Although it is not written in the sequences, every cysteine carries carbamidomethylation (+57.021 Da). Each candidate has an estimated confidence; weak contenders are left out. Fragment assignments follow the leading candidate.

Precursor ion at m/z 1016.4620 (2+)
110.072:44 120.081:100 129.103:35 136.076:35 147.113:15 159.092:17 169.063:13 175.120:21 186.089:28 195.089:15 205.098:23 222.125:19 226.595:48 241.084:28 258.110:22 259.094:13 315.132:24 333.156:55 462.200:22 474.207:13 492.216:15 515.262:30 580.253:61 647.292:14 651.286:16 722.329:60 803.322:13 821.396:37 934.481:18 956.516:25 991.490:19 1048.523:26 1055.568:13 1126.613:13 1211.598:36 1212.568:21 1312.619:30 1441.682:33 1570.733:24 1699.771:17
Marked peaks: 580.253 y5+ | 651.286 y6+ | 722.329 y7+ | 821.396 y8+ | 934.481 y9+ | 1048.523 y10+ | 1211.598 y11+ | 1441.682 y13+ | 1570.733 y14+ | 1699.771 y15+ | 205.098 b2+ | 333.156 b3+ | 462.200 b4+ | 803.322 b7-H2O+ | 186.089 internal-GQ | 195.089 internal-HG | 241.084 internal-EE-H2O | 258.110 internal-QE | 259.094 internal-EE | 315.132 internal-GQE | 110.072 imm(H) | 120.081 imm(F) | 136.076 imm(Y)
Proposed peptides:
* FGQEEETYNIVAAHGYFG (99%)
Modified residues: none
Molecular formula: C93H126N22O30
Monoisotopic mass: 2030.9010 Da
Precursor mass error: +4.1 ppm
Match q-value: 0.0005
Protein: Photosystem II protein D1 (psbA, P83755)
Protein's organism: Arabidopsis thaliana
Observed mass: 2030.909 Da
Residues the ladder does not order: F1-G2, E6-T7, H14-G18

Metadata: The biological source of the sample is Arabidopsis thaliana. Enzymatic digestion was performed using trypsin. Instrument: Orbitrap Exploris 240; fragmentation: HCD.